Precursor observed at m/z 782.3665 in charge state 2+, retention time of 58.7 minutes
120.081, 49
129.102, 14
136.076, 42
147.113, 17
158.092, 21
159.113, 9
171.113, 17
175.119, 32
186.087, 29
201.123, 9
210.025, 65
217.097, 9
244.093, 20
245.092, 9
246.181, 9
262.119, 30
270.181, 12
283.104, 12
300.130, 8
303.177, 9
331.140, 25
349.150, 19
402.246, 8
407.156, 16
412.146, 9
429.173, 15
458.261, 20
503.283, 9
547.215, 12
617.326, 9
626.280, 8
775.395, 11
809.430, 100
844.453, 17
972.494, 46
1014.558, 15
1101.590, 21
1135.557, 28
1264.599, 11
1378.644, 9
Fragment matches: 809.43 [y6], 120.08 [imm(F)], 972.49 [y7], 136.08 [imm(Y)], 175.12 [y1], 186.09 [b2], 1135.56 [y8], 158.09 [a2], 244.09 [int(NE)], 407.16 [int(NEY)], 429.17 [b4], 283.10 [b3-NH3], 1264.60 [y9], 1378.64 [y10], 303.18 [y2], 412.15 [b4-NH3], 402.25 [y3], 300.13 [b3]
ID: NANEYYPYFVQR, confident
Mods: none | Precursor mass error: +2.0 ppm | Explained intensity: 56% | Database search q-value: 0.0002 | Source protein: Uncharacterized protein (PLOB_00040345, A0ABN8PAS7)

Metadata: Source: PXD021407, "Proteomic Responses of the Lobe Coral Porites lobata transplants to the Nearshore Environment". The sample comes from Porites lobata. Experimental condition: material: coral fragment; extract: host S9 post-mitochondrial protein fraction, tryptic digest. Digestion protease: trypsin. Mass spectrometer Q Exactive, fragmentation HCD.